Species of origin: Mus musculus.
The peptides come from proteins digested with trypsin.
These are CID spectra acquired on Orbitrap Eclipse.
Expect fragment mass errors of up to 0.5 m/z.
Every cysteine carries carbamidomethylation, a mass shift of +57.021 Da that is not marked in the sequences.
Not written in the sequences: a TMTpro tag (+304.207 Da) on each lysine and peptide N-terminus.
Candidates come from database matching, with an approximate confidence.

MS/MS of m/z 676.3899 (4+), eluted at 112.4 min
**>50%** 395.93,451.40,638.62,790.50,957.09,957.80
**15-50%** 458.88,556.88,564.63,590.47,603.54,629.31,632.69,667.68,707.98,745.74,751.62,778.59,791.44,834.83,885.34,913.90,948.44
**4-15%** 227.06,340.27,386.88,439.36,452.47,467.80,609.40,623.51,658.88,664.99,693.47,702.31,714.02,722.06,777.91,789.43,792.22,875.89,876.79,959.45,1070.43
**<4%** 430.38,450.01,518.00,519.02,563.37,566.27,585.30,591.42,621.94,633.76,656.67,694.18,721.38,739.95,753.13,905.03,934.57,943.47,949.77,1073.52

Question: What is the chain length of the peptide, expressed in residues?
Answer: Number of residues: 19.

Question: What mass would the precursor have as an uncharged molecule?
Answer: (m/z − 1.00728) × 4 = 2701.530 Da.

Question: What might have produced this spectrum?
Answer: {"TPFQVEHVAQLLTGSPELK": 0.99}

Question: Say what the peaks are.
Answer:
y4 2+	395.93
y5 2+ or b5 2+	439.36
y1	451.40
y1 13C	452.47
y2	564.63
b8 2+	621.94
y3	693.47
b11 2+	777.91
b4	778.59
y4	790.50
y4 13C	791.44
b12 2+	834.83
b13 2+	885.34
y14 2+ or b14 2+	913.90
y6	934.57
b15 2+	957.09
b17 2+	1070.43

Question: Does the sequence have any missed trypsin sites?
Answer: None were missed.

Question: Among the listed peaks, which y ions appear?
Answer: y1, y2, y3, y4 and y6.

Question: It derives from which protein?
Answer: m7GpppX diphosphatase (Dcps, Q9DAR7), residues 86 to 104.